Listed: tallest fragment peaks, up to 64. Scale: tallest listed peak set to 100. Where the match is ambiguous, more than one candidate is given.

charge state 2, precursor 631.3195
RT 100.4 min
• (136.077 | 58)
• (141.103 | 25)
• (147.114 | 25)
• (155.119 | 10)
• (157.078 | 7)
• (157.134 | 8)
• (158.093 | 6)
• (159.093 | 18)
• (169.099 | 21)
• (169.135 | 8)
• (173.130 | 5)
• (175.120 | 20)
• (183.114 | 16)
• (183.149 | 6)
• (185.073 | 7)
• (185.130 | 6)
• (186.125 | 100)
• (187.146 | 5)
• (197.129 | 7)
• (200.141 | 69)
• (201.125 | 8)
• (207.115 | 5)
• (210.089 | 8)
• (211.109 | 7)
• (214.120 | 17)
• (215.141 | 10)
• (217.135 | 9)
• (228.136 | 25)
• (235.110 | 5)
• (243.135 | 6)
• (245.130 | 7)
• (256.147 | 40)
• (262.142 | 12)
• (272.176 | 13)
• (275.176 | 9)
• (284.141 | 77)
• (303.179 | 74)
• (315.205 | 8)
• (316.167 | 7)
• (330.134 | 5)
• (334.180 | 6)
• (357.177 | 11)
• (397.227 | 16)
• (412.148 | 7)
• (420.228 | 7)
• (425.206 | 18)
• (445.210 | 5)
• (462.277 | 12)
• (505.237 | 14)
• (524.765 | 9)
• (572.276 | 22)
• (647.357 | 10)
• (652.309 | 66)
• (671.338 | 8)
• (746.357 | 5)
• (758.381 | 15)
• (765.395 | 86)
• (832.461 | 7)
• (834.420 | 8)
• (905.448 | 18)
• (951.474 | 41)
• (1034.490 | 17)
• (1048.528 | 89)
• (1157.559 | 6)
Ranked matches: {"NVPWIFSDQR": "90%"}
Precursor mass error: -0.5 ppm | Matched intensity: 55% | Order not fixed by the main ion series: N1-V2, S7-D8
Fragment annotation: 158.093 -> y1-NH3, 159.093 -> imm W, 169.135 -> internal VP-CO, 175.120 -> y1, 186.125 -> a2, 197.129 -> internal VP, 207.115 -> internal FS-CO, 214.120 -> b2, 235.110 -> internal FS, 256.147 -> internal PW-CO, 284.141 -> internal PW, 303.179 -> y2, 397.227 -> internal PWI, 505.237 -> y4, 524.765 -> y8++, 652.309 -> y5, 746.357 -> internal PWIFSD, 765.395 -> y6, 951.474 -> y7, 1048.528 -> y8
Looks chimeric with: NLEFSVFYDK (2+, m/z 631.31): 147.114 -> y1, 228.136 -> b2, 262.142 -> y2, 357.177 -> b3, 425.206 -> y3, 572.276 -> y4, 758.381 -> y6, 905.448 -> y7, 1034.490 -> y8

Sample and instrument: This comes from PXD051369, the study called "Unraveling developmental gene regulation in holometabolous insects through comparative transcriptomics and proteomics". The sample analysed here came from Bombyx mori. Conditions of this sample: material: whole animal; time: egg, freshly laid (white); stage: egg. The proteins had been digested by trypsin. Which instrument and fragmentation? Orbitrap Exploris 480 and HCD.